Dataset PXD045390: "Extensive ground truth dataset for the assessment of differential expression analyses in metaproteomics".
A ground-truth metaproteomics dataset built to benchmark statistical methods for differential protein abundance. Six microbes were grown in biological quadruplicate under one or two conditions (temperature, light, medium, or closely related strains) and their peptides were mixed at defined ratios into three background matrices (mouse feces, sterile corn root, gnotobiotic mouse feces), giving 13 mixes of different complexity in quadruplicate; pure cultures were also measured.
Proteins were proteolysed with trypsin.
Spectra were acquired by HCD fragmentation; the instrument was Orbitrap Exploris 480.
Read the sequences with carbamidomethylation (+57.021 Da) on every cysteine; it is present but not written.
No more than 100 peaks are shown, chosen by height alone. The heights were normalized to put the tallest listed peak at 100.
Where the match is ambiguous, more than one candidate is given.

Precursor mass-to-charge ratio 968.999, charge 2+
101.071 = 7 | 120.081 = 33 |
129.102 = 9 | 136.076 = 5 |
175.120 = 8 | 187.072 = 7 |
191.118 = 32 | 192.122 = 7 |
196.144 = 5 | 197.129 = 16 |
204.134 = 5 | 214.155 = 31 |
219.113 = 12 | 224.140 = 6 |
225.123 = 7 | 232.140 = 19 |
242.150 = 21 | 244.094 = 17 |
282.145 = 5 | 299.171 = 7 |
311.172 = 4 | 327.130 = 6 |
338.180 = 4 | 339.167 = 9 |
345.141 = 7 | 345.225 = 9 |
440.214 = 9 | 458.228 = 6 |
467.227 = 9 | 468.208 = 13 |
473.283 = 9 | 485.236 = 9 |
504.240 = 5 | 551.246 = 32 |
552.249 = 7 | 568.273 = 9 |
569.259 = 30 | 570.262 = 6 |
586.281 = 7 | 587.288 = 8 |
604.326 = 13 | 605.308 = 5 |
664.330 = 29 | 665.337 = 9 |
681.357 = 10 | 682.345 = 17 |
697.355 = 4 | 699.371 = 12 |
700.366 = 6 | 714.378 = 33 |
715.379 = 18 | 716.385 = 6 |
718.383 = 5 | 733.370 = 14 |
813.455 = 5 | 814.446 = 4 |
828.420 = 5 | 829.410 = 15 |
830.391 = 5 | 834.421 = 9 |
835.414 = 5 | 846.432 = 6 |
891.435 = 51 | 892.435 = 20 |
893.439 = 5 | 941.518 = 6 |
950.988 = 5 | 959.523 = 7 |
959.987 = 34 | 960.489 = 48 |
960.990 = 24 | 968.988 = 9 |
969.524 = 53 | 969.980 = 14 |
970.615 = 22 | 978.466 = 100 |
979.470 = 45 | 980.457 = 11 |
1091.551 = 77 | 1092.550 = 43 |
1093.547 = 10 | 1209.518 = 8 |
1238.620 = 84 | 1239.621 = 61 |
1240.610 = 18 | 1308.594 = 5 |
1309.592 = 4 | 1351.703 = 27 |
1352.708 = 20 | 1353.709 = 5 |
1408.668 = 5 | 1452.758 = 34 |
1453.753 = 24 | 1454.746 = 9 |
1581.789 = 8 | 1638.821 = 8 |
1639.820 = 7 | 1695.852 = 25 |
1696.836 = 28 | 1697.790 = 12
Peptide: QLGGETLFLSGTEMQLGR
Confidence: 99%
Calculated mass: 1935.9724 Da
Matched intensity: 70%
Cleavages seen: 16 of 17
Neutral mass: 1935.983 Da
Stretches of unproven order: Q1-L2
Matched peaks: 101.071 a1 | 120.081 immonium F | 175.120 y1 | 187.072 int. GE | 214.155 a2 | 224.140 b2-H2O | 225.123 b2-NH3 | 232.140 y2 | 242.150 b2 | 244.094 int. GGE | 282.145 b3-NH3 | 299.171 b3 | 338.180 b4-H2O | 339.167 b4-NH3 | 345.141 int. GGET | 345.225 y3 | 467.227 b5-H2O | 468.208 b5-NH3 | 473.283 y4 | 485.236 b5 | 568.273 b6-H2O | 569.259 b6-NH3 | 570.262 b6-NH3 iso1 | 586.281 b6 | 604.326 y5 | 681.357 b7-H2O | 682.345 b7-NH3 | 699.371 b7 | 733.370 y6 | 828.420 b8-H2O | 829.410 b8-NH3 | 834.421 y7 | 846.432 b8 | 891.435 y8 | 892.435 y8 iso1 | 893.439 y8 iso2 | 941.518 b9-H2O | 959.523 b9 | 959.987 p-H2O²⁺ | 960.489 p-NH3²⁺ | 960.990 p-NH3²⁺ iso1 | 978.466 y9 | 979.470 y9 iso1 | 1091.551 y10 | 1092.550 y10 iso1 | 1093.547 y10 iso2 | 1238.620 y11 | 1239.621 y11 iso1 | 1351.703 y12 | 1352.708 y12 iso1 | 1353.709 y12 iso2 | 1452.758 y13 | 1453.753 y13 iso1 | 1454.746 y13 iso2 | 1581.789 y14 | 1638.821 y15 | 1639.820 y15 iso1 | 1695.852 y16